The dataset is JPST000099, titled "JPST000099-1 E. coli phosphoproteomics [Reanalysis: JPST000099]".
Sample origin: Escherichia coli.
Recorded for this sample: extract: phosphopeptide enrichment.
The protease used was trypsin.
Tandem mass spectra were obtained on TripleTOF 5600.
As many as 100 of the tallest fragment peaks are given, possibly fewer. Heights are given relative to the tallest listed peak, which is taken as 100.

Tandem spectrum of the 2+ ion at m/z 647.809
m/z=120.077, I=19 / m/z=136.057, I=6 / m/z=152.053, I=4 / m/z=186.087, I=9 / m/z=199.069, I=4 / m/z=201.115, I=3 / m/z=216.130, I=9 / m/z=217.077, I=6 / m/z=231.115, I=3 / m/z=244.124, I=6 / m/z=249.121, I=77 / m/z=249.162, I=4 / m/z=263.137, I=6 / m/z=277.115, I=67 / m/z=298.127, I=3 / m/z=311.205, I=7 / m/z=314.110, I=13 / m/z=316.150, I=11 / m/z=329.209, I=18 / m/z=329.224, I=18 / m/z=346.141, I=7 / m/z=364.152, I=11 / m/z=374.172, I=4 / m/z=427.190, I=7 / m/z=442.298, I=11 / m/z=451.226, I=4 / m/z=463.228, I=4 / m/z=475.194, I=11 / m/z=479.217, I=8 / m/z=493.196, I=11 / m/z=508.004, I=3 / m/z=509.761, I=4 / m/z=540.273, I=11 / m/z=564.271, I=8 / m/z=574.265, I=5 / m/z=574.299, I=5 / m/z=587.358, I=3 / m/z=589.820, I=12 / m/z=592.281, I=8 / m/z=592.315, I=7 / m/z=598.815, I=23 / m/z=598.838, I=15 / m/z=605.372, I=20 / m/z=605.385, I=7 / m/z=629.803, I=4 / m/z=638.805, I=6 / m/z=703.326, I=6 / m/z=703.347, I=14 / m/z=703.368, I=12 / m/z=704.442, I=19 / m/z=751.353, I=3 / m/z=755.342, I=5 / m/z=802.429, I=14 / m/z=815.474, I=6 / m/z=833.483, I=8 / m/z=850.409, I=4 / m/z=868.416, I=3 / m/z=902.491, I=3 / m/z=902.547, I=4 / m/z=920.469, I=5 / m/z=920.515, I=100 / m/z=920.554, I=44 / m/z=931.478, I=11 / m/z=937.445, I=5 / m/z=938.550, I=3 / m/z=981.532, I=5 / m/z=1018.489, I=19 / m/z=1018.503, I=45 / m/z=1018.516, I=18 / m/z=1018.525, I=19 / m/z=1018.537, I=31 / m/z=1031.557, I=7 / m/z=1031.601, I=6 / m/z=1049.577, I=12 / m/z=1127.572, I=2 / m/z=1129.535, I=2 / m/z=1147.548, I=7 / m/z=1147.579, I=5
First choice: FESEVYILS[Phospho]K
Estimated confidence: almost certain
Calculated monoisotopic mass: 1293.5894 Da | Bond coverage: 8 of 9 | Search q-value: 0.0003 | From protein: Elongation factor Tu (tufA, P0A6N3) | Residues: 305-314 | Protein's organism: Escherichia coli | Order not shown by the fragments: S9-K10
Assigned peaks:
314.11 → y2+
427.19 → y3+
540.27 → y4+
703.35 → y5+
1018.49 → y8+
1147.55 → y9+
574.27 → y9++
277.12 → b2+
364.15 → b3+
493.20 → b4+
868.42 → b7+
216.13 → y2-H3PO4+
329.22 → y3-H3PO4+
442.30 → y4-H3PO4+
605.37 → y5-H3PO4+
704.44 → y6-H3PO4+
833.48 → y7-H3PO4+
920.52 → y8-H3PO4+
1129.54 → y9-H2O+
346.14 → b3-H2O+
850.41 → b7-H2O+
249.12 → a2+
598.82 → precursor-H3PO4++
638.81 → precursor-H2O++
316.15 → int. SEV
479.22 → int. SEVY